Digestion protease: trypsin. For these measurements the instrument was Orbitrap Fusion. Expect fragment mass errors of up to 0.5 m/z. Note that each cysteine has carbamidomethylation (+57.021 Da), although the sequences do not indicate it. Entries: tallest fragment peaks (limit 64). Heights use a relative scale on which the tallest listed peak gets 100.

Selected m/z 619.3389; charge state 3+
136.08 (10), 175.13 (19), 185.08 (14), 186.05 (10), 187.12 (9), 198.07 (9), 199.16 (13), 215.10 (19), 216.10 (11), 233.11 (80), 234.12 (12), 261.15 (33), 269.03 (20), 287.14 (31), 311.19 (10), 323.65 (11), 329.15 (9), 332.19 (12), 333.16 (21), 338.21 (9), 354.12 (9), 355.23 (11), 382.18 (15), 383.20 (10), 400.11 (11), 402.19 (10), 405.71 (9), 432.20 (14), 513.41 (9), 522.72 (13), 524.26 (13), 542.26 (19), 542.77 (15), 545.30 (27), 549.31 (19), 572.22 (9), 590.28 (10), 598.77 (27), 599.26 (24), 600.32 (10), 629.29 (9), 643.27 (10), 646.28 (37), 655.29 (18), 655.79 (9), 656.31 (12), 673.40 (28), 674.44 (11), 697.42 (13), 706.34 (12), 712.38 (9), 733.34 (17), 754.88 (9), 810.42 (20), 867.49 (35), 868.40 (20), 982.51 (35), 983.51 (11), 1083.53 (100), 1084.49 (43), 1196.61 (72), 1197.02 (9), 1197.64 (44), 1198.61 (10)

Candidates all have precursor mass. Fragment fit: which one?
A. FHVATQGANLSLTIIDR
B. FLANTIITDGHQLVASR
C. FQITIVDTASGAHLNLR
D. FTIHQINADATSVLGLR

B = FLANTIITDGHQLVASR. Match counts for b and y ions: 2 for A, 18 for B, 3 for C and 1 for D.

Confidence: high
Assigned peaks: y1 (175.13) | a2 (233.11) | b2 (261.15) | b3 (332.19) | y3 (333.16) | y7(2+) (405.71) | y4 (432.20) | b10(2+) (524.26) | y10(2+) (542.26) | y5 (545.30) | y11(2+) (598.77) | y12(2+) or y6-H2O (655.29) | y6 (673.40) | y6 iso1 (674.44) | y13(2+) (706.34) | y7 (810.42) | y8 (867.49) | y8 iso1 (868.40) | y9 (982.51) | y9 iso1 (983.51) | y10 (1083.53) | y10 iso1 (1084.49) | y11 (1196.61)